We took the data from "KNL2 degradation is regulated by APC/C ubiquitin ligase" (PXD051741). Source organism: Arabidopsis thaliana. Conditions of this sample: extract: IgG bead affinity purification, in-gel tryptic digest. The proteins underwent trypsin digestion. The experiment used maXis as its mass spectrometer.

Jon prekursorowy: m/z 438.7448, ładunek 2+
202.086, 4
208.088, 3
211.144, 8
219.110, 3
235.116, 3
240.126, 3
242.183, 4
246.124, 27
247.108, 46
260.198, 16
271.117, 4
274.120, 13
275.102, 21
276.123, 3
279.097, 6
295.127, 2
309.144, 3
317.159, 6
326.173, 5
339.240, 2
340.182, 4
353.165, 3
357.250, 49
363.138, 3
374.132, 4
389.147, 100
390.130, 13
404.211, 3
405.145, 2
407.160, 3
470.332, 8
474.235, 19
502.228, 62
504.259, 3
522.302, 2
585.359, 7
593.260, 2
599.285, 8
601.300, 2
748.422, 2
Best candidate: QYDLPIK (firm)
Calculated mass: 875.4753 Da
Explained intensity: 67%
Bonds covered: 5 of 6
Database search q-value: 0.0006
Precursor neutral mass: 875.475 Da
Residues whose order the peaks leave open: I6-K7
Fragment ions: 389.15 = b3-H2O, 502.23 = b4-H2O, 357.25 = y3, 275.10 = b2-NH3, 260.20 = y2, 390.13 = b3-NH3, 274.12 = b2-H2O, 599.29 = b5-H2O, 211.14 = int LP, 470.33 = y4, 585.36 = y5, 279.10 = int YD, 326.17 = int DLP, 407.16 = b3, 748.42 = y6, 339.24 = y3-H2O